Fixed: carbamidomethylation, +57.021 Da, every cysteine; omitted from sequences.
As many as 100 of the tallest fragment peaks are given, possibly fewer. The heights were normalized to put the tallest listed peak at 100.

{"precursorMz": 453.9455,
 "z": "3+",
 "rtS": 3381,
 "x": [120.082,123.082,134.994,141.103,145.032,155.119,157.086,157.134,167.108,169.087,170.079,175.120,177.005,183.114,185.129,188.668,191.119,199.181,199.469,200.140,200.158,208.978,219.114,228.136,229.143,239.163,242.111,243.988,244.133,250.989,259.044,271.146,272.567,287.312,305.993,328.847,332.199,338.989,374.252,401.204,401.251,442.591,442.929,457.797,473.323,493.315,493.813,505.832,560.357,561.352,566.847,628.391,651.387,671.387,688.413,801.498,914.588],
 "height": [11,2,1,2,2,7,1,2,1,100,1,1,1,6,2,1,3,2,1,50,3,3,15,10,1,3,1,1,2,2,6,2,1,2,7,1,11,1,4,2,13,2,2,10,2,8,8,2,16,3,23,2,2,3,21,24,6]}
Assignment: NIFAILQSVKAR 99%
Elemental formula: C62H106N18O16
Precursor mass error: +8.3 ppm
Backbone bonds with an ion: 9 of 11
Protein match: Parafibromin (CDC73, Q6P1J9)
Protein positions: 248-259
Species: Homo sapiens
Marked peaks: 175.120 -> y1 | 374.252 -> y3 | 473.323 -> y4 | 560.357 -> y5 | 688.413 -> y6 | 801.498 -> y7 | 401.251 -> y7^2 | 914.588 -> y8 | 457.797 -> y8^2 | 493.315 -> y9^2 | 566.847 -> y10^2 | 228.136 -> b2 | 671.387 -> y6-NH3 | 200.140 -> a2 | 157.134 -> AI-CO internal | 185.129 -> AI internal | 191.119 -> FA-CO internal | 219.114 -> FA internal | 332.199 -> IFA internal | 120.082 -> immonium F | 493.813 -> y9^2 isotope

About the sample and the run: Sampled organism(s): Homo sapiens. Proteolytic enzyme: trypsin. Note that fragmentation was by HCD.